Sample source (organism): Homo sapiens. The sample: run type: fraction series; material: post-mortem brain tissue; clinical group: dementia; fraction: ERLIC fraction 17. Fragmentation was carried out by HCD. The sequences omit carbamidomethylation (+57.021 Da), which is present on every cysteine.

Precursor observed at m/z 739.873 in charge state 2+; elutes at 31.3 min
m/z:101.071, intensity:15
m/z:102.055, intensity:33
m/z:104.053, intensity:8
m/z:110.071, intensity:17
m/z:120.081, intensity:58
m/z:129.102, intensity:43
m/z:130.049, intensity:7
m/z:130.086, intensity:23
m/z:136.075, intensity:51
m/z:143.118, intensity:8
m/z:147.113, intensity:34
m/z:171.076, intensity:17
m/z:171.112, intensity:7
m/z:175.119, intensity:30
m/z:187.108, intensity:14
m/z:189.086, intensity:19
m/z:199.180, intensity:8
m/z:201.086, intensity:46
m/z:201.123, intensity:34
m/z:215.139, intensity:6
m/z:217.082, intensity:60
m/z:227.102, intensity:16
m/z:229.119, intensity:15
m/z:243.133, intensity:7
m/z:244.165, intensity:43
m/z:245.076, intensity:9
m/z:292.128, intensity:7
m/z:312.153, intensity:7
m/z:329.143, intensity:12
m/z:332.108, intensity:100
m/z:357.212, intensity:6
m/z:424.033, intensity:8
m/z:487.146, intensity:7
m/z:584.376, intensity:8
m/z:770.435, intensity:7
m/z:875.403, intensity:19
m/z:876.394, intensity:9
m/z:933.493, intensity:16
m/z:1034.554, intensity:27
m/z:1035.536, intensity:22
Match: TN[+0.9840]DITYADLNLPK
Match confidence: near certain, 99%
Modifications: deamidation on N2
Chemical formula: C65H103N15O24
Cleavages seen: 8 of 12
From protein: Tyrosine-protein phosphatase non-receptor type substrate 1 (SIRPA, P78324)
Position in protein: 424-436
Observed mass: 1477.731 Da
Stretches of unproven order: T1-N2, A7-D8, L9-L11
Marked peaks:
mz,ion
129.10,y1-H2O
130.09,y1-NH3
136.08,Y immonium
147.11,y1
189.09,a2
201.12,internal DI-CO
215.14,internal IT
217.08,b2
229.12,internal DI
244.17,y2
332.11,b3
584.38,y5
770.44,y7
933.49,y8
1034.55,y9